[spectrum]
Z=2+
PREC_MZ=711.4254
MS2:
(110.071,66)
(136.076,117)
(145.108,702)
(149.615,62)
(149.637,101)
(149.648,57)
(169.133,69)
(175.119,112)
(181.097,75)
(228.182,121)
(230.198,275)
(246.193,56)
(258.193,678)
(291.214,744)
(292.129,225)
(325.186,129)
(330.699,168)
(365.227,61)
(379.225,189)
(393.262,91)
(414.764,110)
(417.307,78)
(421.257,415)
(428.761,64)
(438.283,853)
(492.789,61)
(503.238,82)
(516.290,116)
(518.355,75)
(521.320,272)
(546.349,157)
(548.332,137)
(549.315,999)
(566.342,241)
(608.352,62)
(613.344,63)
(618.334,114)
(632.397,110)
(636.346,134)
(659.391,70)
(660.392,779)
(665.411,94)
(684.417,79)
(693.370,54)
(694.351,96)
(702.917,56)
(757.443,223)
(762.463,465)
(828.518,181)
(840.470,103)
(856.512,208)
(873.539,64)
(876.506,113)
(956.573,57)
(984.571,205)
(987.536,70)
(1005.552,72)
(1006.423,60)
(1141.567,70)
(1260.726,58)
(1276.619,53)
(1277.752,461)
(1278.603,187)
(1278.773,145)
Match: (itraq4)-K(itraq4)ENPVQFK(itraq4), probability 0.99
PTMs: an iTRAQ 4-plex tag on the N-terminus, an iTRAQ 4-plex tag on K1 and an iTRAQ 4-plex tag on K8; Calculated monoisotopic mass: 1420.8404 Da; Mass error: -2.9 ppm; Matched intensity: 61%; Bond coverage: 7 of 7; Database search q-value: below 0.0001; From protein: Ezrin (Ezr, P26040); Neutral mass: 1420.836 Da
Marked peaks:
tag ion 145.108
y1 291.214
int. PVQ 325.186
b4(2+) 379.225
b1 417.307
y2-NH3 421.257
b5(2+) 428.761
y2 438.283
b6(2+) 492.789
a2 518.355
b2 546.349
y3-H2O 548.332
y3-NH3 549.315
y3 566.342
a3 632.397
b3 660.392
y4 665.411
prec-NH3(2+) 702.917
b4 757.443
y5 762.463
a5 828.518
b5 856.512
y6 876.506
a6 956.573
b6 984.571
y7-H2O 987.536
y7 1005.552

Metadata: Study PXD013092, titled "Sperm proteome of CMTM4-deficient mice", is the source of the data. The biological source of the sample is Mus musculus. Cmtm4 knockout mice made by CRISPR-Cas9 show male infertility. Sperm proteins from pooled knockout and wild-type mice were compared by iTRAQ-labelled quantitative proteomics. Conditions of this sample: material: sperm; itraq mix: Cmtm4 knockout and wild type. The proteins were cleaved with trypsin. Spectrometer: Q Exactive.